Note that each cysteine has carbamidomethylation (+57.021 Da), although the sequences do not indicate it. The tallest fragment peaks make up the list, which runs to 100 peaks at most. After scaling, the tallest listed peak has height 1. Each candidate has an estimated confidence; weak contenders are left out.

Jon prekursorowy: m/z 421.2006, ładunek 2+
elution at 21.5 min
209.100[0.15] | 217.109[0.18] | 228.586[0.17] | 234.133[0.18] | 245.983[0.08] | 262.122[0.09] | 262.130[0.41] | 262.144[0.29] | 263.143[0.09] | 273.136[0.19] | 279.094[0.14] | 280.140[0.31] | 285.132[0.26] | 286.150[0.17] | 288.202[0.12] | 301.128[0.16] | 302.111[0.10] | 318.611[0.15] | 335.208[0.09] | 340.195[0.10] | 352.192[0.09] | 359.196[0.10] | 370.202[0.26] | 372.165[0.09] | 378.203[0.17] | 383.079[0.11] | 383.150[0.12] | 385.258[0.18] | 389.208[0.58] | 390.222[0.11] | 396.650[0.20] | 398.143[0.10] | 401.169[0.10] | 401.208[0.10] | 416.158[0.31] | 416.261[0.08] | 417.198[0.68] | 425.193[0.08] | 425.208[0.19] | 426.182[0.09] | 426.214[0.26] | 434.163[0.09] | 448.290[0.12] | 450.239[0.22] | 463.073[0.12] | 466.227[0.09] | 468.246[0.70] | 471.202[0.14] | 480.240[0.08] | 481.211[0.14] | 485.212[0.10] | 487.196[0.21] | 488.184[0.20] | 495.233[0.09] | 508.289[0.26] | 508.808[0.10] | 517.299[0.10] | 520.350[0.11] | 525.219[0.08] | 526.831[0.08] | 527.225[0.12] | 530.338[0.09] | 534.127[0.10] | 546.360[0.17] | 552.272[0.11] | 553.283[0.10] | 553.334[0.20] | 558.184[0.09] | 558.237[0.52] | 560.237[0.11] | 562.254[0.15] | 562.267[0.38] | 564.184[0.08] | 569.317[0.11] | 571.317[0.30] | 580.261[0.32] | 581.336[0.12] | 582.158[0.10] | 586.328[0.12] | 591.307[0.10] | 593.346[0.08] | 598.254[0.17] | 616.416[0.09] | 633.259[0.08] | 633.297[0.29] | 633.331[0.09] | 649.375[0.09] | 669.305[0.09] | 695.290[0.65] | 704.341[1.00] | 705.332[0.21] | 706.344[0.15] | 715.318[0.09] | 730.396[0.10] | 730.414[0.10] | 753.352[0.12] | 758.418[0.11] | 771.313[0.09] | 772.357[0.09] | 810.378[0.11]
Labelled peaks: {"209.100": "b2+", "262.130": "b3-H2O+", "262.144": "y2+", "280.140": "b3+", "372.165": "int. AHY", "416.158": "int. HYD", "417.198": "b4+", "425.208": "y3+", "487.196": "int. AHYD", "562.254": "b5-H2O+", "562.267": "y4+", "580.261": "b5+", "633.297": "y5+", "695.290": "b6+", "704.341": "y6+"}
Shortlist: {"HAAHYDK": "99%"}
Modified residues: none | Chemical formula: C37H52N12O11 | Monoisotopic mass: 840.3879 Da | Error: -1.4 ppm | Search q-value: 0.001 | Peptide ends: one end was not made by the enzyme

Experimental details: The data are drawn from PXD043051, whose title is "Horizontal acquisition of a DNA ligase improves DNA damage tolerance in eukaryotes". The material is from Adineta vaga. Sample details: material: whole animal soluble protein extract. Proteins were proteolysed with trypsin. The spectra were recorded on timsTOF Pro.